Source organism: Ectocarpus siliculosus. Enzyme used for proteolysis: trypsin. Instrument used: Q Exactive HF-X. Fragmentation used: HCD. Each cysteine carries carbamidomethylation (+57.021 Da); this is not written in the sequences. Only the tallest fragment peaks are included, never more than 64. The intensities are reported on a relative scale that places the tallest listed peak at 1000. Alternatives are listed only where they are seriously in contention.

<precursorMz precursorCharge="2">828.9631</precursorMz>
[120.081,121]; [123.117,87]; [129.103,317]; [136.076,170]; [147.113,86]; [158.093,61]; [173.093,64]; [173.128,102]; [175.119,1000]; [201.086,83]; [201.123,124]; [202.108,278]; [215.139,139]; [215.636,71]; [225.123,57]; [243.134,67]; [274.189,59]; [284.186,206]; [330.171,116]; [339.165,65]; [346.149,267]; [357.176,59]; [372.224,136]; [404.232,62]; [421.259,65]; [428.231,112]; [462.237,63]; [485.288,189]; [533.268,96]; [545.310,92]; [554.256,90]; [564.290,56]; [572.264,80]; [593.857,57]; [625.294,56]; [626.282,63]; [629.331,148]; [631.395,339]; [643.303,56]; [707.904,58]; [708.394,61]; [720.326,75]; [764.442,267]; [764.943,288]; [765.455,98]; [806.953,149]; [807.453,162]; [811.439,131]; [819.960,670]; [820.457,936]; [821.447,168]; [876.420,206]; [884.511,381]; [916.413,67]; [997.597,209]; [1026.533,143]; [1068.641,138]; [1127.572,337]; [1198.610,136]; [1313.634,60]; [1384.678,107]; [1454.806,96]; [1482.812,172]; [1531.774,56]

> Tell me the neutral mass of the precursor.
1655.912 Da, the result of (m/z minus 1.00728) times 2.

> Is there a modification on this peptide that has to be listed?
No.

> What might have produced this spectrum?
ELNNTALGGRPIFVR
Confidence: 0.99

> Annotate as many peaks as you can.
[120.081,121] immonium F; [123.117,87] none; [129.103,317] none; [136.076,170] none; [147.113,86] none; [158.093,61] y1-NH3; [173.093,64] int TA; [173.128,102] none; [175.119,1000] y1; [201.086,83] none; [201.123,124] none; [202.108,278] none; [215.139,139] a2; [215.636,71] none; [225.123,57] b2-H2O; [243.134,67] b2; [274.189,59] y2; [284.186,206] none; [330.171,116] none; [339.165,65] b3-H2O; [346.149,267] none; [357.176,59] b3; [372.224,136] none; [404.232,62] y3-NH3; [421.259,65] y3; [428.231,112] none; [462.237,63] none; [485.288,189] none; [533.268,96] none; [545.310,92] none; [554.256,90] b5-H2O; [564.290,56] none; [572.264,80] b5; [593.857,57] y11^2+; [625.294,56] b6-H2O; [626.282,63] b6-NH3; [629.331,148] none; [631.395,339] y5; [643.303,56] b6; [707.904,58] y13^2+; [708.394,61] none; [720.326,75] none; [764.442,267] y14^2+; [764.943,288] y14^2+ M+1; [765.455,98] none; [806.953,149] none; [807.453,162] none; [811.439,131] none; [819.960,670] precursor-H2O^2+; [820.457,936] precursor-NH3^2+; [821.447,168] none; [876.420,206] none; [884.511,381] y8-NH3; [916.413,67] none; [997.597,209] y9-NH3; [1026.533,143] b10; [1068.641,138] y10-NH3; [1127.572,337] none; [1198.610,136] none; [1313.634,60] none; [1384.678,107] none; [1454.806,96] a14; [1482.812,172] b14; [1531.774,56] none

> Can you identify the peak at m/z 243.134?
m/z 243.134: b2, the first 2 residues (EL), charge 1+.